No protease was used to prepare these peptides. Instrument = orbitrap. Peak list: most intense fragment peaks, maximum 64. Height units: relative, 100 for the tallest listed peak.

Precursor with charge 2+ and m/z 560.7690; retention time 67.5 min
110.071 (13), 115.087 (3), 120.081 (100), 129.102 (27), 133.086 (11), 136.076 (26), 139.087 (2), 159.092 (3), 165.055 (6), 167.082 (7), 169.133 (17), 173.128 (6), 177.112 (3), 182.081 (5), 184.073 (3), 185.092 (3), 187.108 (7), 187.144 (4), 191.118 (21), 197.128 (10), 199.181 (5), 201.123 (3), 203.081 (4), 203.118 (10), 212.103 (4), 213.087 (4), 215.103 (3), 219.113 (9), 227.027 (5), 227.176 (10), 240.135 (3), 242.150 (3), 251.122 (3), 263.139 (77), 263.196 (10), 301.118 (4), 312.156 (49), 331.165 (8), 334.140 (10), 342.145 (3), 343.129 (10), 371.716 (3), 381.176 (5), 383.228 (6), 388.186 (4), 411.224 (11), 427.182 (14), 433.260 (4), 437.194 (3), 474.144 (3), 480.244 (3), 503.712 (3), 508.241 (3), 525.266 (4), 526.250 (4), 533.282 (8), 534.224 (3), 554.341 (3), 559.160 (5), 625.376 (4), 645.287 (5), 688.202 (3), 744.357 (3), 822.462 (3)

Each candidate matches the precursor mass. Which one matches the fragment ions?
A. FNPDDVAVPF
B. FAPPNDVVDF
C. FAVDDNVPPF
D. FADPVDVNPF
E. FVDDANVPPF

D: FADPVDVNPF. Matched b and y ions stand at 1 for A, 1 for B, 2 for C, 5 for D and 1 for E.

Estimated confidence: almost certain, 98%
Identified fragments: 263.139 y2, 219.113 b2, 334.140 b3, 645.287 b6, 744.357 b7, 191.118 a2, 312.156 internal DPV, 411.224 internal PVDV, 427.182 internal DPVD, 525.266 internal PVDVN, 120.081 imm F